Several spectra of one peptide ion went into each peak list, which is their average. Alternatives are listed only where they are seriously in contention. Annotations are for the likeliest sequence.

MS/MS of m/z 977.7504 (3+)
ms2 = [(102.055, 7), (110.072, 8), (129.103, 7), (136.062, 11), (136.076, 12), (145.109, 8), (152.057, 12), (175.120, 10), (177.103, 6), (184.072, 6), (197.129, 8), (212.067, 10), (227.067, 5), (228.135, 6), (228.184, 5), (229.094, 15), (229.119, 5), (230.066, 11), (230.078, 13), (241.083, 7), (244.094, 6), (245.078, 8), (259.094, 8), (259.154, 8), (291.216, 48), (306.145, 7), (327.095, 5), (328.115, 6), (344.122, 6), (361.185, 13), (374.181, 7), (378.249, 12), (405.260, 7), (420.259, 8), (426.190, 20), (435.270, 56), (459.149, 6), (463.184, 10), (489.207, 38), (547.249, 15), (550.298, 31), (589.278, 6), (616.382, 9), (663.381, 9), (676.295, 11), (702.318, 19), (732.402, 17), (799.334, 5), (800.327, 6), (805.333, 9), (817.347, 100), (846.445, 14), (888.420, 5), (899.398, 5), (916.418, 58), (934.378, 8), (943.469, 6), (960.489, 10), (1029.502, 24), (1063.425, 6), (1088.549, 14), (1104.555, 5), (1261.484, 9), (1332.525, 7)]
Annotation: y1 (291.216), y2 (378.249), y3 (435.270), y4 (550.298), y5 (663.381), b1 (259.154), b2 (374.181), b3 (489.207), b5 (702.318), b6 (817.347), b7 (916.418), b8 (1029.502), y6-H3PO4 (732.402), y7-H3PO4 (846.445), y8-H3PO4 (960.489), y10-H3PO4 (1088.549), b6-H2O (799.334), b6-NH3 (800.327), b7-NH3 (899.398), a7 (888.420), internal-DE-H2O (227.067), internal-IN (228.135), internal-NN (229.094), internal-LD (229.119), internal-ND (230.078), internal-EE-H2O (241.083), internal-DE (245.078), internal-EE (259.094), internal-NND (344.122), internal-NNDD (459.149), immonium E (102.055), whole tag (145.109)
Best candidate: [+144.1021]-NDDVNDVINNDDEEGANNS[+79.9663]LDGSK[+144.1021] [99%]
Formula: C107[13C]6H180N33[15N]2O54P
Intensity explained: 68%
Order taken from the database: V4-N5, N9-S19

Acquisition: Sample species: Plasmodium falciparum. Dissociation method: HCD.